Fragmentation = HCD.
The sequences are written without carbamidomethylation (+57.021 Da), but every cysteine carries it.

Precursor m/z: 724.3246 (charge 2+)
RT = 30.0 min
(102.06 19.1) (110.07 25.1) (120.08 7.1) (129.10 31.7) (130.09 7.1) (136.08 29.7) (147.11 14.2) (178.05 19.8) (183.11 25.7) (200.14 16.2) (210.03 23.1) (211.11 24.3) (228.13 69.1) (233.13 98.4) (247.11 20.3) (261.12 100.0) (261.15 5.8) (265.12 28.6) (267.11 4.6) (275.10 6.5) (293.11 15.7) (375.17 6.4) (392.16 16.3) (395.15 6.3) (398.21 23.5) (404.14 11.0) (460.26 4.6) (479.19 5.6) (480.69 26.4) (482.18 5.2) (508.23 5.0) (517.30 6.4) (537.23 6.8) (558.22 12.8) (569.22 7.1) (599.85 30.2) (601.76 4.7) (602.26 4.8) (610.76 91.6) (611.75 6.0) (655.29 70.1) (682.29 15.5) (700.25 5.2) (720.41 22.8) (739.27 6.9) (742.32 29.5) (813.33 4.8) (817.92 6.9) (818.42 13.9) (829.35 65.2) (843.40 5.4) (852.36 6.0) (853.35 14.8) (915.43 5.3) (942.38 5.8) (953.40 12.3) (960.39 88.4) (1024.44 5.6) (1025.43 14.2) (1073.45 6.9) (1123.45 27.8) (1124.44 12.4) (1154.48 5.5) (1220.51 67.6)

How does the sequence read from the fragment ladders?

The neutral mass of the precursor (m/z 724.3246, 2+) is 1446.635 Da.

y fragments, read from the C-terminus, starting with one water and one proton (19.018):
y2 261.15: +242.13 = tentatively E + L/I, or K + N, order unknown
y3 398.21: +137.06 = H
y4 558.22: +160.01 = C(+57.02)
y5 655.29: +97.07 = P
y6 742.32: +87.03 = S
y7 829.35: +87.03 = S
y8 960.39: +131.04 = M
y9 1123.45: +163.06 = Y
y10 1220.51: +97.06 = P
Difference between MH+ and the last y ion: 227.13 = tentatively A + R, or L/I + N, or Q + V, order unknown

Reading, N- to C-terminus: <227.13>PYMSSPCH<242.13> (unresolved stretches are given as masses).

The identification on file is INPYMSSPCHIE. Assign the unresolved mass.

227.13 = IN (calculated 227.127)
242.13 = IE (calculated 242.127)
The whole peptide comes to 1446.627 Da, against 1446.635 measured.

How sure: 0.99
Matched peaks:
261.15 → y2
398.21 → y3
558.22 → y4
655.29 → y5
742.32 → y6
829.35 → y7
960.39 → y8
480.69 → y8 2+
1123.45 → y9
1220.51 → y10
610.76 → y10 2+
228.13 → b2
942.38 → y8-H2O
601.76 → y10-H2O 2+
211.11 → b2-NH3
602.26 → b5-NH3
200.14 → a2
233.13 → internal PY-CO
261.12 → internal PY
375.17 → internal NPY
392.16 → internal PYM
395.15 → internal PCH
479.19 → internal PYMS
482.18 → internal SPCH
102.06 → imm(E)
110.07 → imm(H)
136.08 → imm(Y)